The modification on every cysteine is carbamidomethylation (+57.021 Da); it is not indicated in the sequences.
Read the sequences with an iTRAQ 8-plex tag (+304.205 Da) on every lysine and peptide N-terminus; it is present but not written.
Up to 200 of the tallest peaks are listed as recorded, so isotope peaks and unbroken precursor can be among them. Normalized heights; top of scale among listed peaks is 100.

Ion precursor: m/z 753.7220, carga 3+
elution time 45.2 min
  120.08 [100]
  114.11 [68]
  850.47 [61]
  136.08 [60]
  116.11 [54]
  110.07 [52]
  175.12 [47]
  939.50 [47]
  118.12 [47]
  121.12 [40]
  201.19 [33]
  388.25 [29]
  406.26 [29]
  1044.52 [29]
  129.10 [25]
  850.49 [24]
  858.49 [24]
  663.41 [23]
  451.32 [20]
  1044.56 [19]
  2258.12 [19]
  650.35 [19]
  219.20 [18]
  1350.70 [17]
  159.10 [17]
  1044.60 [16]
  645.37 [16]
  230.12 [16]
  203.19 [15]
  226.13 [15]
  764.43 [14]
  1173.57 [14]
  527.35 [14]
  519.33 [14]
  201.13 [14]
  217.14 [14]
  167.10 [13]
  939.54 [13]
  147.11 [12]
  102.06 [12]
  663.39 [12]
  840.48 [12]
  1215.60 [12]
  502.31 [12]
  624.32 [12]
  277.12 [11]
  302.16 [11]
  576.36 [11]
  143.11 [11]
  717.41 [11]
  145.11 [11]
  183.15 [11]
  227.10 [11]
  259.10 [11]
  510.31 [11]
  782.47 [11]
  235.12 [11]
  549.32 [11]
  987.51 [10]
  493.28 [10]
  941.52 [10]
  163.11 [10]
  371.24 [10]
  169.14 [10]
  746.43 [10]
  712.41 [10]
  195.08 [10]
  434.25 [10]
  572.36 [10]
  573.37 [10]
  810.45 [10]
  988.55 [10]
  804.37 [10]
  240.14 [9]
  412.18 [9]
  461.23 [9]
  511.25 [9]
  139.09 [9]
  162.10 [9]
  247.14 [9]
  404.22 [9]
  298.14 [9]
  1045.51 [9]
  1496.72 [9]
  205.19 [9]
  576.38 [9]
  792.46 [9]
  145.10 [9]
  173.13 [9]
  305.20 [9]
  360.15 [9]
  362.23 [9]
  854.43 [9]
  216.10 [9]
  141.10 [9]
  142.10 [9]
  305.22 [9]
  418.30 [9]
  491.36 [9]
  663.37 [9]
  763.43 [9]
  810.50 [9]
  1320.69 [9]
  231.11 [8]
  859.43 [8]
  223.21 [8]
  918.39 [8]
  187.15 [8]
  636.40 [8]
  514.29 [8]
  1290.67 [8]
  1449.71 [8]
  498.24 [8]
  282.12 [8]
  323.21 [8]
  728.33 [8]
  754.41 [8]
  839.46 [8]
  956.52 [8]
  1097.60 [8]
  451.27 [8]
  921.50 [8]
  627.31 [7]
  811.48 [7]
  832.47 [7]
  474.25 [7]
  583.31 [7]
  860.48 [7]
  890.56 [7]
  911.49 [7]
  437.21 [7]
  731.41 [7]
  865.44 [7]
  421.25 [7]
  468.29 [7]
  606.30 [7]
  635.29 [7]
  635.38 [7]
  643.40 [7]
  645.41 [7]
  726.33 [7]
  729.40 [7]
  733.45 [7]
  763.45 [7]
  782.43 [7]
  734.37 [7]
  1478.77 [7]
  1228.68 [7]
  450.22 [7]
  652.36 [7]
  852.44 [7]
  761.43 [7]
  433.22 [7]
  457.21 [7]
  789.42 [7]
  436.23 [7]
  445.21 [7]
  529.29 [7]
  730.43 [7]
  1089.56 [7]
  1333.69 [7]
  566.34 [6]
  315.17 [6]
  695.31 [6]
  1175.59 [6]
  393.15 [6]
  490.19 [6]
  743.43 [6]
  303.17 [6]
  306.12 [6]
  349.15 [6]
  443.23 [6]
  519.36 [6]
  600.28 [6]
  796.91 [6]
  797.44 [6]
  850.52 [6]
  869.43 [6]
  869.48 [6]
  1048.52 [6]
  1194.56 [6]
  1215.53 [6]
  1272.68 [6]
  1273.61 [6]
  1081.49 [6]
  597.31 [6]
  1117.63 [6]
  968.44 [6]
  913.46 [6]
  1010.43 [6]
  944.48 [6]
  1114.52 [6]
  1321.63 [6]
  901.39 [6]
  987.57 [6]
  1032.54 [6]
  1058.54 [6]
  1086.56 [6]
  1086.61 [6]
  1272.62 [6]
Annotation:
- 421.25: y3+ +FVR
- 549.32: y4+ +Q
- 650.35: y5+ +T
- 763.43: y6+ +L
- 850.47: y7+ +S
- 987.51: y8+ +H
- 1044.56: y9+ +G
- 1173.57: y10+ +E
- 1320.69: y11+ +F
- 1449.71: y12+ +E
- 406.26: b1+ +T
- 519.33: b2+ +L
- 576.36: b3+ +G
- 663.41: b4+ +S
- 810.45: b5+ +F
- 939.50: b6+ +E
- 1086.56: b7+ +F
- 1215.60: b8+ +E
- 1272.62: b9+ +G
- 1496.72: b11+ +HS
- 404.22: y3-NH3+
- 746.43: y6-NH3+
- 832.47: y7-H2O+
- 645.37: b4-H2O+
- 792.46: b5-H2O+
- 921.50: b6-H2O+
- 491.36: a2+
- 782.47: a5+
- 114.11: reporter
- 116.11: reporter
- 118.12: reporter
Ranking:
1. TLGSFEFEGHSLTQFVR 99%
Modified residues: only the fixed ones
Chemical formula: C96[13C]7H155N26[15N]O30
Error: -8.7 ppm
Source protein: Serine/threonine-protein kinase mTOR (MTOR, A0ABI8AKT5)
Protein's organism: Felis catus
Order not shown by the fragments: F15-R17

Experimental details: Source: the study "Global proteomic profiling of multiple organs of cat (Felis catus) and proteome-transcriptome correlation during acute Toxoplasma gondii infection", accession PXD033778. The biological material was derived from Felis catus. The sample: time: 7 days post-infection. Enzymatic digestion was performed using trypsin. For these measurements the instrument was TripleTOF 5600.